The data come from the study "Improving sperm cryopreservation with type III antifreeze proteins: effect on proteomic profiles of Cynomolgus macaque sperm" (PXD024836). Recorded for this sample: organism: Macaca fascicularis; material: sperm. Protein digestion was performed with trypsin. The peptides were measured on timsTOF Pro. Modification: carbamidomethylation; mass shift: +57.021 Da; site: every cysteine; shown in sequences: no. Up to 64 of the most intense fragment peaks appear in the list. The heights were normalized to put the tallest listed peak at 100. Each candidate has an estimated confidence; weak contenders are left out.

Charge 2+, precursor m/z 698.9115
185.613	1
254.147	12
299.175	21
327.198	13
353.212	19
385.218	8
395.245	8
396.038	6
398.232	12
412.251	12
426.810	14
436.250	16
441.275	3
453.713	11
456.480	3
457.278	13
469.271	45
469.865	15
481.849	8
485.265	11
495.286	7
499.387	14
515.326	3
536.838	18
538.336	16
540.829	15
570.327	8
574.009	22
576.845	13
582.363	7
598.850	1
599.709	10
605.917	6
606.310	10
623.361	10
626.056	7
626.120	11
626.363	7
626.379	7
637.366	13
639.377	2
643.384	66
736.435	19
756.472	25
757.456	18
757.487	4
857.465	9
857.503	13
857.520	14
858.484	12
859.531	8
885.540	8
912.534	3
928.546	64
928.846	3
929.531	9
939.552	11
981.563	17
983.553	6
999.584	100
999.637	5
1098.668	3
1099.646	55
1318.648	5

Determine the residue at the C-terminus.
R, arginine.

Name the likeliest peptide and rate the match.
{"ANLVAATLGAILNR": "99%"}

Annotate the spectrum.
b3 = 299.175; int NLV = 327.198; y3-NH3 = 385.218; b4 = 398.232; int AILN = 412.251; a5 = 441.275; b5 = 469.271; y4 = 515.326; y11-H2O²⁺ = 540.829; b7-H2O = 623.361; y6-NH3 = 626.363; y6 = 643.384; b8-H2O = 736.435; y7 = 756.472; y8 = 857.520; y9 = 928.546; y10-H2O = 981.563; y10 = 999.584; y11 = 1098.668

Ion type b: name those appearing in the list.
b3, b4 and b5.